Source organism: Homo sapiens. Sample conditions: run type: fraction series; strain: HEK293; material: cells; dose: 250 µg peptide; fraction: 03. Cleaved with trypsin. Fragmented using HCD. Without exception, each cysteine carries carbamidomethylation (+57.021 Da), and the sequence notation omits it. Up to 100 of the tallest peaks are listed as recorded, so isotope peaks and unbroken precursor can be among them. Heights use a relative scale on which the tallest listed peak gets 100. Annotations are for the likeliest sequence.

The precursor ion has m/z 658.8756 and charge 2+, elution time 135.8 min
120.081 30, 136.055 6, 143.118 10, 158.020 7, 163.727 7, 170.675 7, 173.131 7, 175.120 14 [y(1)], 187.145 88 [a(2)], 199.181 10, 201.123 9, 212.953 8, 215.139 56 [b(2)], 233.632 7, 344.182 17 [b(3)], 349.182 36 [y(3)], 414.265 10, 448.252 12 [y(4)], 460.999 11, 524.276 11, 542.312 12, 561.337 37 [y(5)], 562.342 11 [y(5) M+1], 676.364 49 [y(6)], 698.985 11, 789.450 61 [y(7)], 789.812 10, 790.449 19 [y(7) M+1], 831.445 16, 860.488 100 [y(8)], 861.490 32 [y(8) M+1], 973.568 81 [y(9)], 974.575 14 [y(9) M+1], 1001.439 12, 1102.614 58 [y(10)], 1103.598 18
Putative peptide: TLQ(deam)LALDLVSSR
Posterior probability: 0.99
Modified residues: deamidation on Q3; Theoretical neutral mass: 1315.7347 Da; Bond coverage: 9 of 11; Protein: Coatomer subunit beta (COPB1, P53618); Location: 340-351; Organism: Homo sapiens; Precursor neutral mass: 1315.737 Da; Order not shown by the fragments: T1-L2